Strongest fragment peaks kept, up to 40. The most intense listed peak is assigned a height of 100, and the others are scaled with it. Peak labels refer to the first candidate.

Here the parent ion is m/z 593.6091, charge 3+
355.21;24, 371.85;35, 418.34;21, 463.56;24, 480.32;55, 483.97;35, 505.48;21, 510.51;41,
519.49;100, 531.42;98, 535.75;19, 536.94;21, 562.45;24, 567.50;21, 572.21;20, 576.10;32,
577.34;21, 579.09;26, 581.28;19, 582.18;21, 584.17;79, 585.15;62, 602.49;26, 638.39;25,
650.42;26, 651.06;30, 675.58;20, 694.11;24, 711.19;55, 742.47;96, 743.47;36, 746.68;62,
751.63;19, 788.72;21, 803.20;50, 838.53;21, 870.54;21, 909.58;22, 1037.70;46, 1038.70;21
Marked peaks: y(6)^2 at 371.85, y(4) at 480.32, b(11)^2 at 483.97, b(12)-H2O^2 at 510.51, b(12)^2 at 519.49, b(6) at 531.42, y(16)^3 at 535.75, b(14)^2 or b(7)-H2O at 650.42, b(15)^2 at 694.11, y(14)^2 at 711.19, y(6) at 742.47, y(6) iso1 at 743.47, y(15)^2 at 746.68, y(16)^2 or b(17)^2 at 803.20, b(9) at 838.53, y(8) at 870.54, b(10) at 909.58, b(12) at 1037.70, b(12) iso1 at 1038.70
Interpretation: SSLAGDHVAAGAFDSAM(+15.99)R
Reliability: 99%
Also possible: none
Modifications: oxidation on M17
Elemental formula: C73H115N23O27S
Monoisotopic mass: 1777.8053 Da
Explained intensity: 60%
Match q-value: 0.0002
Organism: Selaginella moellendorffii
Neutral mass: 1777.805 Da
Order not fixed by the main ion series: G5-D6, H7-A9, F13-D14, A16-R18

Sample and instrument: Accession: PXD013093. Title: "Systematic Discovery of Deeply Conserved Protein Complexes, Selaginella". The sample was prepared from Selaginella moellendorffii. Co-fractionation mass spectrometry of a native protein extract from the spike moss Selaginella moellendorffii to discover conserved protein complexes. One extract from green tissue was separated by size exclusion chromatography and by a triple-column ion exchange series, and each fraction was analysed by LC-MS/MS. Experimental condition: run type: fraction series; material: green tissue; extract: native protein extract, size exclusion chromatography; fraction: SEC fraction 06. Proteolysis: trypsin. The data come from Orbitrap Fusion Lumos. Low-resolution MS/MS; allow 0.5 m/z on fragment masses.